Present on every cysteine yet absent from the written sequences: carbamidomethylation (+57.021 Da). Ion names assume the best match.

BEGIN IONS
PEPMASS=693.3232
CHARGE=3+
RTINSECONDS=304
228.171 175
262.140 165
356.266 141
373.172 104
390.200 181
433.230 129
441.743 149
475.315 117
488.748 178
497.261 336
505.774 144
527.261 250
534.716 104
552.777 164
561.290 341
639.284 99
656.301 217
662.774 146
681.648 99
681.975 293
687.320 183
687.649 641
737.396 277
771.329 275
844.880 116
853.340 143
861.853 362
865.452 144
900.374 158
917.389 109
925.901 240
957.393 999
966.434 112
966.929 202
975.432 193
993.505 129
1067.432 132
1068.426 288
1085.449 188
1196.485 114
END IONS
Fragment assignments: 262.140 [y2 +DK], 390.200 [y3 +Q], 527.261 [y4 +H], 656.301 [y5 +E], 771.329 [y6 +D], 900.374 [y7 +E], 957.393 [y8 +G], 1085.449 [y9 +Q], 861.853 [y14 2+], 925.901 [y15 2+ +K], 975.432 [y16 2+ +V], 228.171 [b2 +KV], 356.266 [b3 +K], 737.396 [b6 +HED], 865.452 [b7 +Q], 433.230 [b7 2+], 993.505 [b8 +Q], 497.261 [b8 2+], 561.290 [b9 2+ +Q], 844.880 [b14 2+], 966.434 [b16 2+ +QD], 373.172 [y3-NH3], 1067.432 [y9-H2O], 1068.426 [y9-NH3], 534.716 [y9-NH3 2+], 1196.485 [y10-NH3], 662.774 [y11-NH3 2+], 853.340 [y14-NH3 2+], 917.389 [y15-NH3 2+], 966.929 [y16-NH3 2+], 475.315 [b4-H2O], 488.748 [b8-NH3 2+], 552.777 [b9-NH3 2+], 687.320 [p-H2O 3+], 687.649 [p-NH3 3+]
ID: KVKHEDQQQGEDEHQDK
Certainty: 99%
Modifications: none
Chemical formula: C84H132N28O34
Calculated monoisotopic mass: 2076.9461 Da
Precursor error: +0.8 ppm
Source protein: Beta-casein (CSN2, P05814)
Location: 38-54
Organism: Homo sapiens
Measured neutral mass: 2076.948 Da
Residues the ladder does not order: H4-D6

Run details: The origin of the sample is Homo sapiens. Experimental condition: material: breast milk. Spectra were acquired by HCD fragmentation.